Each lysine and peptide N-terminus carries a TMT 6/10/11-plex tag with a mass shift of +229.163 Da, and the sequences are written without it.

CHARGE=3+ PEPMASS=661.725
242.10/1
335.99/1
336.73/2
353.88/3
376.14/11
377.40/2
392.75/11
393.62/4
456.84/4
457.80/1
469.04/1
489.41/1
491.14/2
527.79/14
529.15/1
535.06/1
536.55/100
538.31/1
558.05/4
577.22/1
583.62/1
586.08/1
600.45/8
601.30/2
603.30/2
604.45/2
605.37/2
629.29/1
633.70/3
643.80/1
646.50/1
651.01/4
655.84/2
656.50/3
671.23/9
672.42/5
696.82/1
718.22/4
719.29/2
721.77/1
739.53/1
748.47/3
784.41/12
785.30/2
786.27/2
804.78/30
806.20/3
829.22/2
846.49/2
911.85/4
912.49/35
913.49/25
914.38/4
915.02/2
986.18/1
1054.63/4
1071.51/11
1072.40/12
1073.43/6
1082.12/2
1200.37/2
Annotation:
y1 +K	376.14
y4 +DNL	718.22
y7 +PQQ	1071.51
y7^2+	536.55
y8^2+ +Q	600.45
b4	671.23
b5 +I	784.41
b5^2+	392.75
b6 +Q	912.49
b6^2+	456.84
b12^2+	804.78
y7-NH3^2+ or y7-H2O^2+	527.79
b4 isotope	672.42
y4 isotope	719.29
b5 isotope	785.30
b6 isotope	913.49
Candidate: ISQLIQPQQDNLK
Probability: 99%
Formula: C82[13C]8H153N21[15N]2O26; Matched intensity: 73%; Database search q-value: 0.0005; Precursor neutral mass: 1982.153 Da

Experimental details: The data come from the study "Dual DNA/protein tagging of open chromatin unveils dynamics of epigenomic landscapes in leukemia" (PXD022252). Biological source: Homo sapiens. Experimental condition: material: nuclear lysate; extract: streptavidin enrichment of biotin-tagged chromatin proteins. Proteolysis: trypsin. Spectra from LTQ Orbitrap, fragmentation method CID. Fragment m/z values are accurate only to about 0.5.